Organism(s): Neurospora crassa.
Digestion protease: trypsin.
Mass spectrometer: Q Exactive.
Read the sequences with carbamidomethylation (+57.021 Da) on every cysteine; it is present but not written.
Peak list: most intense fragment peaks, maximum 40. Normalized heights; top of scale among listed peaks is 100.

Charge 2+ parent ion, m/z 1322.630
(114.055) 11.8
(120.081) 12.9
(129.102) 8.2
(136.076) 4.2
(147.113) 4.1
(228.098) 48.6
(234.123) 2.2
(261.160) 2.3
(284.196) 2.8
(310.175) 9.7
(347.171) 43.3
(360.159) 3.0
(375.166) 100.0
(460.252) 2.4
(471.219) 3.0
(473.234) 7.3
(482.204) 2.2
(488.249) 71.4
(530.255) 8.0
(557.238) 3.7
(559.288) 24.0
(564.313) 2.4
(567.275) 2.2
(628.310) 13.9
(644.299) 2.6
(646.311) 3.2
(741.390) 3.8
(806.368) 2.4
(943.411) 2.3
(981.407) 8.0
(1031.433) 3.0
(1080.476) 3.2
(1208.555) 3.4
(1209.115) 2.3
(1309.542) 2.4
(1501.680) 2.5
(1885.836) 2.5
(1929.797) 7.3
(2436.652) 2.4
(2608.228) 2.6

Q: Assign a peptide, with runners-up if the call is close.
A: [+42.0106]-ANFLASIFGTEQDKVNCSFYYK (99%)

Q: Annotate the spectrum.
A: b1 at 114.055, Imm-F at 120.081, y1-H2O at 129.102, Imm-Y at 136.076, y1 at 147.113, b2 at 228.098, FL internal at 261.160, y2 at 310.175, a3 at 347.171, b3 at 375.166, a4 at 460.252, b4-NH3 at 471.219, y3 at 473.234, b4 at 488.249, b5 at 559.288, b6-H2O at 628.310, b6 at 646.311, b7-H2O at 741.390, y15^2+ at 943.411, y7 at 981.407, y8 at 1080.476, y9 at 1208.555, y15 at 1885.836

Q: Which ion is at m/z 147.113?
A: That's y1 at m/z 147.113, in other words the last residue (K), charge 1+.

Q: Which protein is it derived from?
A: Splicing factor U2AF 23 kDa subunit (NCU03261, V5IPX9), residues 2 to 23.